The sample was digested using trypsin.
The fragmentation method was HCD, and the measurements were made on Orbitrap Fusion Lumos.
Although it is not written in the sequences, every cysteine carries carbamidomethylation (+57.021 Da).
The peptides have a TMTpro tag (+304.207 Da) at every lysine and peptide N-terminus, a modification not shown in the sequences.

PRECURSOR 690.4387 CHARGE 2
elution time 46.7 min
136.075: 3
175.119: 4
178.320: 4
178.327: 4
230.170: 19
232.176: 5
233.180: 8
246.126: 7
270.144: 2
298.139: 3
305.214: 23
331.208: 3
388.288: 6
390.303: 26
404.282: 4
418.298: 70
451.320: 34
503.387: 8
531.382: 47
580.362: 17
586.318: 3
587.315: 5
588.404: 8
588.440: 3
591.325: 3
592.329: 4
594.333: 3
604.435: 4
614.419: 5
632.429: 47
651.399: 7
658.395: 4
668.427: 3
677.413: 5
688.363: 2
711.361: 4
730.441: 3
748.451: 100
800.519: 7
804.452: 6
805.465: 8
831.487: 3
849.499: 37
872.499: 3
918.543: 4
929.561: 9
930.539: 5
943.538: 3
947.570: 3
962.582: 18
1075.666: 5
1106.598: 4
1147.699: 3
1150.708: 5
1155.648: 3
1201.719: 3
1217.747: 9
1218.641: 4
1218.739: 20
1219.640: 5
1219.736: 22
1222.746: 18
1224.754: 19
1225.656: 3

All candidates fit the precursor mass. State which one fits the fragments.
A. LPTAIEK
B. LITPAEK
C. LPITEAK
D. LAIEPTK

B

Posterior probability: 99%
Annotated peaks: y4 (748.451); b1 (418.298); b2 (531.382); b3 (632.429); y5 (849.499); y1 (451.320); a1 (390.303); whole tag (305.214); y6 (962.582); y2 (580.362); b6 (929.561); a2 (503.387); b5 (800.519); y3 (651.399); b3-H2O (614.419); a3 (604.435); y4-H2O (730.441); y5-H2O (831.487); int PAE (298.139); int TPA (270.144)